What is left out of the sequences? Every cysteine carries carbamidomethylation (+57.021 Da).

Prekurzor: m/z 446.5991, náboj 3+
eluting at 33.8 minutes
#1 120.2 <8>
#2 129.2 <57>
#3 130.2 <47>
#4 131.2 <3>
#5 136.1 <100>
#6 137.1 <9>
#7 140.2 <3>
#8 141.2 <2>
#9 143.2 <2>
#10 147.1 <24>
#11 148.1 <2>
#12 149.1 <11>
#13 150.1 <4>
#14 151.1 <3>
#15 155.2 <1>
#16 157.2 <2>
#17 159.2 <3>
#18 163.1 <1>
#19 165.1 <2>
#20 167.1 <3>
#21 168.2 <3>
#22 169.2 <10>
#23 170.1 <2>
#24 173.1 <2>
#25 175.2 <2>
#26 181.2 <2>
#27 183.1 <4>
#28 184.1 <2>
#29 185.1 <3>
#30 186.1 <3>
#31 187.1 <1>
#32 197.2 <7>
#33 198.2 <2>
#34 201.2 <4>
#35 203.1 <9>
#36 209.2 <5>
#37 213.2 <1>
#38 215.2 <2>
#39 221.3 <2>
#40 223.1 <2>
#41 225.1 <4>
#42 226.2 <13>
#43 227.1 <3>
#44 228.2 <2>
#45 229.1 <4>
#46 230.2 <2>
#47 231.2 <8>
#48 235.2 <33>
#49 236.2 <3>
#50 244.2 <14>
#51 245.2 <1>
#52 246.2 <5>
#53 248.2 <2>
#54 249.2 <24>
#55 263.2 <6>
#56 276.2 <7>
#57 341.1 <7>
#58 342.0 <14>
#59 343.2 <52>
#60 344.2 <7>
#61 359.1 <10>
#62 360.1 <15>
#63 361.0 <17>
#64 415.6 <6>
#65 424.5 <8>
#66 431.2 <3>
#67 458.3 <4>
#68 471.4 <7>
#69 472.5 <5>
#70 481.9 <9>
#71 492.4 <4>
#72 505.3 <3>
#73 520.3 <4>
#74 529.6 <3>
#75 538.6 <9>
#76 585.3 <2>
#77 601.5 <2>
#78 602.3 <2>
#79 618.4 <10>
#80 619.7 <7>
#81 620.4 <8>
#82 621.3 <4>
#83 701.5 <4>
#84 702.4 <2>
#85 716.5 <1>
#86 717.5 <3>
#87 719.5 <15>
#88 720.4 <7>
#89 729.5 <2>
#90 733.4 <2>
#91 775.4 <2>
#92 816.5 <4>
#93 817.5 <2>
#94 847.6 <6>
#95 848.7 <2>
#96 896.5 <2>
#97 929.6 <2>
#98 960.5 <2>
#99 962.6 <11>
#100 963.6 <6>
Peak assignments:
| m/z | ion |
|---|---|
| 147.1 | y1 |
| 246.2 | y2 |
| 343.2 | y3 |
| 471.4 | y4 |
| 618.4 | y5 |
| 719.5 | y6 |
| 847.6 | y7 |
| 424.5 | y7++ |
| 962.6 | y8 |
| 481.9 | y8++ |
| 538.6 | y9++ |
| 263.2 | b2 |
| 361.0 | b6++ |
| 129.2 | y1-H2O |
| 229.1 | y2-NH3 |
| 235.2 | a2 |
| 136.1 | imm Y |
| 848.7 | y7 M+1 |
| 963.6 | y8 M+1 |
First choice: VYLDKTFKPVK
Confidence: secure, 99%
Mods: none | Calculated monoisotopic mass: 1336.7755 Da | Mass error: -0.0 ppm | Intensity explained: 48% | Cleavages seen: 9 of 10 | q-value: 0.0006 | Observed mass: 1336.775 Da | Order taken from the database: V1-Y2

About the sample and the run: Biological source: Flavobacterium sp. 316. Cultures in Minimal A medium (glucose) with 1.4 mM or 50 µM KH2PO4, harvested mid-exponential (~18 h); tryptic peptides, nanoLC reversed phase C18 (PepMap), Orbitrap Fusion, HCD with ion trap MS2, label-free quantification (MaxQuant). Recorded for this sample: strain: DSM2064 (UW101); treatment: phosphate deplete; dose: 50 µM KH2PO4; medium: Minimal A medium with glucose. Digest: trypsin. Note that the instrument was Orbitrap Fusion ETD. MS2 resolution: low (0.5 m/z tolerance).